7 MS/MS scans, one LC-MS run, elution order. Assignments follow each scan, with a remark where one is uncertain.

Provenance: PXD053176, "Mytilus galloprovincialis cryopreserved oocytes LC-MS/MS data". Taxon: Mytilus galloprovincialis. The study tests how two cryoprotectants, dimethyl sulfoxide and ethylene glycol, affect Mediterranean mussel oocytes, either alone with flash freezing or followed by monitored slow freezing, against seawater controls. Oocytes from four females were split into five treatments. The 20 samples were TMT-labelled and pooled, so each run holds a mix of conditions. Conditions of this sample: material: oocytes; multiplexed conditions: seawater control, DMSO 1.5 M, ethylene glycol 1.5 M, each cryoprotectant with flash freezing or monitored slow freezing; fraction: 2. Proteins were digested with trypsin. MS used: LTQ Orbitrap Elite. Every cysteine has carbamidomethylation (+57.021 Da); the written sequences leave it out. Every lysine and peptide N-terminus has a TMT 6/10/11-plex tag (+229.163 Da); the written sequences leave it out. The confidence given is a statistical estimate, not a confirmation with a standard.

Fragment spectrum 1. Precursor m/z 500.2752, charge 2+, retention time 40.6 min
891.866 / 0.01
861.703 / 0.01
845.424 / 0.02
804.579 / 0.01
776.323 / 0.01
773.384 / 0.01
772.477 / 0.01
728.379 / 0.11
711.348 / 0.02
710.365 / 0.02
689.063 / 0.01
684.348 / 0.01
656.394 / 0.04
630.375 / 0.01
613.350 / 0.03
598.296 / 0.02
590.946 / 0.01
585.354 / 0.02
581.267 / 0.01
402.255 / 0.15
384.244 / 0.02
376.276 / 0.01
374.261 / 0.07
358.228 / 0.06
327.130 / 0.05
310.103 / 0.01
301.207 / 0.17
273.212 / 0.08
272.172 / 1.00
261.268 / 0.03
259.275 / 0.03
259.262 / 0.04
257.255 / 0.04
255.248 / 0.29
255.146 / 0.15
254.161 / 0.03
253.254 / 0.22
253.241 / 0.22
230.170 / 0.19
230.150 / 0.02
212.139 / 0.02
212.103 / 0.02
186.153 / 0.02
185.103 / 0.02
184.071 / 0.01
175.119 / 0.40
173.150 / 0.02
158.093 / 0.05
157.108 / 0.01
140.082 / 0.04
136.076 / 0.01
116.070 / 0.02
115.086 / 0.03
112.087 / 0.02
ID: ATPNDPR, 70%
Observed mass: 998.536 Da
Identified fragments: 272.172 [y2] | 175.119 [y1] | 230.170 [cleaved tag] | 301.207 [b1] | 255.146 [y2-NH3] | 402.255 [b2] | 728.379 [b5] | 273.212 [a1] | 374.261 [a2] | 158.093 [y1-NH3] | 327.130 [int PND] | 254.161 [y2-H2O] | 613.350 [b4] | 710.365 [b5-H2O] | 212.103 [int PN] | 384.244 [b2-H2O] | 112.087 [imm R-NH3] | 711.348 [b5-NH3] | 585.354 [a4] | 598.296 [y5] | 581.267 [y5-NH3] | 157.108 [y1-H2O]

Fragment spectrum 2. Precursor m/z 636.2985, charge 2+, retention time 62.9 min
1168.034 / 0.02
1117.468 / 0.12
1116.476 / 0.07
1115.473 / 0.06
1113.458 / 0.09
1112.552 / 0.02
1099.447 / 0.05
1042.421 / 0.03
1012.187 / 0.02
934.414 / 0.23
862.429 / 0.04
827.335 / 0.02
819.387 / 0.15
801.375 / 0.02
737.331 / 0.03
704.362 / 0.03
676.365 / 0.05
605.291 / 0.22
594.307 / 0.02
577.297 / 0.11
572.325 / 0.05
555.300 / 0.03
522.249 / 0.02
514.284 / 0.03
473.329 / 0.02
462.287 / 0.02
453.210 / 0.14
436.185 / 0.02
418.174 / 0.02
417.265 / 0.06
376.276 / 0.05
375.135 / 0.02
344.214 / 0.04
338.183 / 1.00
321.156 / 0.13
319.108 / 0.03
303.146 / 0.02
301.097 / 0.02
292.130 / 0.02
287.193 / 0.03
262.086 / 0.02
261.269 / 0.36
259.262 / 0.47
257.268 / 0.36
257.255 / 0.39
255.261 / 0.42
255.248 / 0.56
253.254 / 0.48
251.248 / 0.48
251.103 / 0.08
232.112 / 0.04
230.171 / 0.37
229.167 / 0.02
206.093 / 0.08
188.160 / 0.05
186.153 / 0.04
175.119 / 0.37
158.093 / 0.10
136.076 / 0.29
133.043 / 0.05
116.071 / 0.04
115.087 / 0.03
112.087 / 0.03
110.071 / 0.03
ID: NSSWDDYR, 70%
Observed mass: 1270.582 Da
Identified fragments: 338.183 [y2] | 230.171 [cleaved tag] | 175.119 [y1] | 136.076 [imm Y] | 934.414 [b6] | 819.387 [b5] | 453.210 [y3] | 321.156 [y2-NH3] | 158.093 [y1-NH3] | 676.365 [a4] | 344.214 [b1] | 112.087 [imm R-NH3] | 704.362 [b4] | 436.185 [y3-NH3] | 801.375 [b5-H2O]

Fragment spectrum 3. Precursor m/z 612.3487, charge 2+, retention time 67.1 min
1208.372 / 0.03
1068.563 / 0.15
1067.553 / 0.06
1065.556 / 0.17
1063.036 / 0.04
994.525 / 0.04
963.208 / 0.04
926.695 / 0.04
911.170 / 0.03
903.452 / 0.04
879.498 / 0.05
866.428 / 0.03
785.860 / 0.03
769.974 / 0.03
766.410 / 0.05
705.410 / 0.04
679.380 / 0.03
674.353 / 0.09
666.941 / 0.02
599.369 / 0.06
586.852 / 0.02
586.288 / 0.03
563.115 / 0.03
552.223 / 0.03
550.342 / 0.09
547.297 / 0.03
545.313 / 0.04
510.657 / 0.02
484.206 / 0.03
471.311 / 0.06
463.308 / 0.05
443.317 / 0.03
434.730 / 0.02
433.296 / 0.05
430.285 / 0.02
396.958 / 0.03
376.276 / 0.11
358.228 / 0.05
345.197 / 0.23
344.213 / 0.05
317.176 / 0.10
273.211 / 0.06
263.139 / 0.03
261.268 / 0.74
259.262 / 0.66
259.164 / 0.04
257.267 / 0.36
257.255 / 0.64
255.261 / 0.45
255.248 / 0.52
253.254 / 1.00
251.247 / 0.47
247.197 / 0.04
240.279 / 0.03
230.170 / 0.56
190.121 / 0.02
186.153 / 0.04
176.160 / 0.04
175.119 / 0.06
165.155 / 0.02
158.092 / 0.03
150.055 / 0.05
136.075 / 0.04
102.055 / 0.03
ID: DLSESSK, 85%
Molecular formula: C46[13C]8H92N10[15N]2O19; Share of listed intensity explained: 17%; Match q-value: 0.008; Observed mass: 1222.683 Da
Identified fragments: 230.170 [cleaved tag] | 345.197 [b1] | 376.276 [y1] | 674.353 [b4] | 550.342 [y3] | 879.498 [y6] | 766.410 [y5] | 463.308 [y2] | 545.313 [b3] | 679.380 [y4] | 102.055 [imm E] | 430.285 [a2]

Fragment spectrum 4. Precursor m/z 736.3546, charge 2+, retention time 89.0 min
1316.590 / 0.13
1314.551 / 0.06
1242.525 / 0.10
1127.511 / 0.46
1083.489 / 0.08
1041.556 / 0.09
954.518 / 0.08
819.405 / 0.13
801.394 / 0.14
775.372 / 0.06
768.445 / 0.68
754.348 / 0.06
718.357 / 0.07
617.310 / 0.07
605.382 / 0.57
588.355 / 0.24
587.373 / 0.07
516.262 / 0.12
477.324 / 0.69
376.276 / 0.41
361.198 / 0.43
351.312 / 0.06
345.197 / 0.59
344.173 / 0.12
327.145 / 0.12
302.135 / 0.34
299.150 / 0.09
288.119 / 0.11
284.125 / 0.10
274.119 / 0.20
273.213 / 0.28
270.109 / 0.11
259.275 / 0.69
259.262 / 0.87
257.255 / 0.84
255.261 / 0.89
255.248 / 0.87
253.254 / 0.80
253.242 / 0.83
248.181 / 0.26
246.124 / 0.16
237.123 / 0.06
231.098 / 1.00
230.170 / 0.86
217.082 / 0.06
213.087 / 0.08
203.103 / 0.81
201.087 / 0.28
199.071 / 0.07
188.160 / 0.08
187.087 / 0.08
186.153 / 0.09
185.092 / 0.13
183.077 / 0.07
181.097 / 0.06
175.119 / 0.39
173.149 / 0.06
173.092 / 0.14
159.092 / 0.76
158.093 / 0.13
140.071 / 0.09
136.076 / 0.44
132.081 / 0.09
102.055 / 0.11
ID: none found
Observed mass: 1470.695 Da

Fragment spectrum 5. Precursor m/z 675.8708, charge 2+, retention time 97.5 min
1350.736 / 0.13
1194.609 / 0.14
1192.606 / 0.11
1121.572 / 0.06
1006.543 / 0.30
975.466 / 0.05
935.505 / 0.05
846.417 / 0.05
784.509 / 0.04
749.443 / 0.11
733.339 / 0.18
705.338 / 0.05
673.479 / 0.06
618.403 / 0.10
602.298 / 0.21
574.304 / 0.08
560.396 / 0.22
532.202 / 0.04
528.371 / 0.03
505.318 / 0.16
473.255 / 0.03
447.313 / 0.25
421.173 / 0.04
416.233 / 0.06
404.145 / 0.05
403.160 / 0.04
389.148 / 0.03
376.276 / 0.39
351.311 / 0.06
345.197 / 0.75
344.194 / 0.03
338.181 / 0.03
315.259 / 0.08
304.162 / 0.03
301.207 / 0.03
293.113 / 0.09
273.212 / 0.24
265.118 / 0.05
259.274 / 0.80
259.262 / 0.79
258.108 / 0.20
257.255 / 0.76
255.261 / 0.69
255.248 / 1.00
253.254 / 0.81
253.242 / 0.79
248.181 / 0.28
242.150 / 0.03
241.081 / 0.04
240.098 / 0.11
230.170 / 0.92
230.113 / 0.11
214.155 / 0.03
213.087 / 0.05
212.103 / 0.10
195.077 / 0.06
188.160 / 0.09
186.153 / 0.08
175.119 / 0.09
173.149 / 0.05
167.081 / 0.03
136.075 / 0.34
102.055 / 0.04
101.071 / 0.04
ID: DECVIEK, 45%; or NEEMLEK, 10%
The evidence is split between these peptides.
Observed mass: 1349.727 Da
Identified fragments (best match): 230.170 [cleaved tag] | 345.197 [b1] | 376.276 [y1] | 1006.543 [y6] | 733.339 [b4] | 505.318 [y2] | 1350.736 [prec] | 618.403 [y3] | 846.417 [b5] | 975.466 [b6] | 102.055 [imm E]

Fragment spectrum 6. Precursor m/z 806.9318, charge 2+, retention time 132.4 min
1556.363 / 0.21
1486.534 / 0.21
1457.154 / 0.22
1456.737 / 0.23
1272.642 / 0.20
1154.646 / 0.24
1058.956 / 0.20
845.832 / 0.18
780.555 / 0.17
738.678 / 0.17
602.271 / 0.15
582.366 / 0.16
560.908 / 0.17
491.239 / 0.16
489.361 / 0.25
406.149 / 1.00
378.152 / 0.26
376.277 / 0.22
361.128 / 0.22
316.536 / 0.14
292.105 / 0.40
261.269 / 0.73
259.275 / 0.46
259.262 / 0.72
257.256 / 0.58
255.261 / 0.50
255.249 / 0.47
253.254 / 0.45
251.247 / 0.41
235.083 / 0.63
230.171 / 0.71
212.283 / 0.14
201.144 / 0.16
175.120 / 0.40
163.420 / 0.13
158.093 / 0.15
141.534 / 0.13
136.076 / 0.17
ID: no peptide assigned
Observed mass: 1611.849 Da

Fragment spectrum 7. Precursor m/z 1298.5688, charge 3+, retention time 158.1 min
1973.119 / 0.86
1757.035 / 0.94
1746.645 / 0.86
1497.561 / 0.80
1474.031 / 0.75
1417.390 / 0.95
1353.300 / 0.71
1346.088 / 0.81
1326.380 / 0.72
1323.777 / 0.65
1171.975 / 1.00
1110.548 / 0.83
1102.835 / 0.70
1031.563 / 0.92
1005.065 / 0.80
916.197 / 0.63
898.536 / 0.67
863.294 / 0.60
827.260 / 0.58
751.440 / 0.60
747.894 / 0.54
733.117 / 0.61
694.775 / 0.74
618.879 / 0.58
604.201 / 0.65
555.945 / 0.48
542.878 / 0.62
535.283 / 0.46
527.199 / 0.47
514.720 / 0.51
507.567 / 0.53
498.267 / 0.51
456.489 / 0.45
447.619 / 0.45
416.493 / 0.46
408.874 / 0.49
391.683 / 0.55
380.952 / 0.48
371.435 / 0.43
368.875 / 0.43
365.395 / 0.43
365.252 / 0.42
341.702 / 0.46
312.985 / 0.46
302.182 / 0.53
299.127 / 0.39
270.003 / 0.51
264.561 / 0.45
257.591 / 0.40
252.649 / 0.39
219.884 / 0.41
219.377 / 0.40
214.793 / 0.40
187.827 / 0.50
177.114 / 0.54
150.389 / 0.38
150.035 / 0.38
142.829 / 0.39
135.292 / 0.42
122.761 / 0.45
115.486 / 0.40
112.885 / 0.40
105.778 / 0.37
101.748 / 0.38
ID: no confident match
Observed mass: 3892.685 Da